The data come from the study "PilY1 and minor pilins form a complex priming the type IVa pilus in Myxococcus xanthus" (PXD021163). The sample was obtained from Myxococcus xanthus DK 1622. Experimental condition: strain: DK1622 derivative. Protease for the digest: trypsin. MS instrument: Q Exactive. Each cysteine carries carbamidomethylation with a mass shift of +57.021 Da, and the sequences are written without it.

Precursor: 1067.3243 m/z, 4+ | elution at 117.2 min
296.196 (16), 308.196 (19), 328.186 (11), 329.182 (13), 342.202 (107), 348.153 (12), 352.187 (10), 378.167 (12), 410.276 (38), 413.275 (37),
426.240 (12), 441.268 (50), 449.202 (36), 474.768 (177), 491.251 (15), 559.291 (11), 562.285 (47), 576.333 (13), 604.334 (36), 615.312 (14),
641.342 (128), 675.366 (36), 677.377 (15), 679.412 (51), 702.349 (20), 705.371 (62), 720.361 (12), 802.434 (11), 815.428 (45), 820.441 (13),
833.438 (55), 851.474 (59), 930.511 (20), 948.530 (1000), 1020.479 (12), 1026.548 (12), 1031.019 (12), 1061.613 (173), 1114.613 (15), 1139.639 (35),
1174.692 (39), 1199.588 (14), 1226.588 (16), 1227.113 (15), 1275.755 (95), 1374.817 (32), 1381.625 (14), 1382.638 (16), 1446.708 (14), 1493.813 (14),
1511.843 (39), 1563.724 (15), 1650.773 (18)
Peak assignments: 641.342 [y(6)] | 851.474 [y(8) +PL] | 426.240 [y(8) 2+] | 948.530 [y(9) +P] | 474.768 [y(9) 2+] | 1061.613 [y(10) +I] | 1174.692 [y(11) +I] | 1275.755 [y(12) +T] | 1374.817 [y(13) +V] | 342.202 [b(3) +IID] | 441.268 [b(4) +V] | 604.334 [b(5) +Y] | 675.366 [b(6) +A] | 833.438 [b(8) +GT] | 1114.613 [b(11) +PLA] | 1511.843 [b(15)] | 1446.708 [b(27) 2+] | 815.428 [b(8)-H2O] | 1493.813 [b(15)-H2O] | 413.275 [a(4)] | 308.196 [internal IPP] | 328.186 [internal IDV] | 329.182 [internal TNL] | 348.153 [internal PSY] | 378.167 [internal DVY] | 410.276 [internal PLAK] | 449.202 [internal DVYA] | 491.251 [internal IDVY]
Peptide call: IIDVYAGTPLAKPATPSYIGYNEETNLVTIIPPLPGGWPK - fairly confident
Calculated monoisotopic mass: 4265.2664 Da
Bonds covered: 14 of 39
Protein match: Lipoprotein (MXAN_7039, Q1CWS1)
Position in protein: 131-170